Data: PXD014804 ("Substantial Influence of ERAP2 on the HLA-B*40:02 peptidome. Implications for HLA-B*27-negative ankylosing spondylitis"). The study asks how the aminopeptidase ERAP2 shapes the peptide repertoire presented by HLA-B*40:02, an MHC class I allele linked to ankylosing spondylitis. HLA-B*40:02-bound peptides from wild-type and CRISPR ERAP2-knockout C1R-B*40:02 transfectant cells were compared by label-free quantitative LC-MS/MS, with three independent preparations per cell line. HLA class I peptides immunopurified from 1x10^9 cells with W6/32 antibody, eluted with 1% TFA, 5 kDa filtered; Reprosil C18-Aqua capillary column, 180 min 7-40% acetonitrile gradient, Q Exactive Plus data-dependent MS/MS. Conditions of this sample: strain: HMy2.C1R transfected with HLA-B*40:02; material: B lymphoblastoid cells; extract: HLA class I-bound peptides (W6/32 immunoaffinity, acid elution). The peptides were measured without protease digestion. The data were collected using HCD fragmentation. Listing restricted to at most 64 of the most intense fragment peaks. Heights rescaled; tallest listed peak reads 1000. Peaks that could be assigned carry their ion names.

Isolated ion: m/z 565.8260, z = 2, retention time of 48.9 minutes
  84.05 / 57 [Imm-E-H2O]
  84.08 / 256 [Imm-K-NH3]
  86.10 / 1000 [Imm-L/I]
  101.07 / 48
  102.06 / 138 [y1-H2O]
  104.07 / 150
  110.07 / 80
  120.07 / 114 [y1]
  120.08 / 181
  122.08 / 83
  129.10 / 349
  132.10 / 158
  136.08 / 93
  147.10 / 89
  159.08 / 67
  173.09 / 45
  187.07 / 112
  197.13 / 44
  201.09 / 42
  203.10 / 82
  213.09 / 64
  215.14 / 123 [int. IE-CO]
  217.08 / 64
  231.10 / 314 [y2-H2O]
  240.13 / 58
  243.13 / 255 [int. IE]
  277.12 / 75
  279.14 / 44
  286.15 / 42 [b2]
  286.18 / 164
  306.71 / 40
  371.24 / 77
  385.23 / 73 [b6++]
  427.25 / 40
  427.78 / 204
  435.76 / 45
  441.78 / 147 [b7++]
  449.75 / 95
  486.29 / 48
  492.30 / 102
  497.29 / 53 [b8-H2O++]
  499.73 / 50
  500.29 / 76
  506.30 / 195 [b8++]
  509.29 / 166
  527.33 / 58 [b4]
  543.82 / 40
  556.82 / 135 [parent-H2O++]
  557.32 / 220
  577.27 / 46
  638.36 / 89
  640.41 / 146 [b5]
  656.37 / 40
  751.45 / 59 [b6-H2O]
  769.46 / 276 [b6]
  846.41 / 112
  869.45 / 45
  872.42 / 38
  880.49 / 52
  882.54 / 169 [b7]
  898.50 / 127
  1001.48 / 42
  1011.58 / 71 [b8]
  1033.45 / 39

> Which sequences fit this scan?
REKIIELET (confidence 0.99)

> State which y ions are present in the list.
y1.